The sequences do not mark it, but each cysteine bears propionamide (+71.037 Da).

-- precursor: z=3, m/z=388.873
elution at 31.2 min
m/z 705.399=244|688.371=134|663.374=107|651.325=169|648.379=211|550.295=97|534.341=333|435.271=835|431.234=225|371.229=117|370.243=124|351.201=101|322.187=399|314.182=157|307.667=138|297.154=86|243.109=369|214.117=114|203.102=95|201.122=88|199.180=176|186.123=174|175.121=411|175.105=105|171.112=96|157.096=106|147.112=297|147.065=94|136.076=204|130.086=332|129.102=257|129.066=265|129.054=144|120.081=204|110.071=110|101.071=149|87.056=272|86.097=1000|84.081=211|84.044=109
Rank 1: TTTPLYHGFK
Confidence: confident
Runners-up: none in contention
Modifications: none
Share of listed intensity explained: 37%
Cleavages seen: 5 of 9
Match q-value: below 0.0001
Measured neutral mass: 1163.597 Da
Order not fixed by the main ion series: P4-L5, Y6-H7, G8-F9
Peak labels:
mz,ion
147.112,y1 +K
351.201,y3 +GF
651.325,y5 +YH
431.234,y7^2 +PL
203.102,b2 +TT
129.102,y1-H2O
130.086,y1-NH3
175.105,a2
84.081,immonium K-NH3
86.097,immonium L/I
110.071,immonium H
120.081,immonium F
136.076,immonium Y
Likely co-fragmented peptide: AGNVIFR [z=2] - b2 129.066, b3 243.109, y2 322.187, y3 435.271, y4 534.341, y5 648.379, y6 705.399

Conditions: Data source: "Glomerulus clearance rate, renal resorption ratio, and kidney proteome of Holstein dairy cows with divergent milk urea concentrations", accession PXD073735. Species: Bos taurus. Recorded for this sample: strain: German Holstein; material: kidney cortex and medulla; medium: total mixed ration, 15% crude protein. Digestion of the proteins employed trypsin. Data acquired on Q Exactive HF.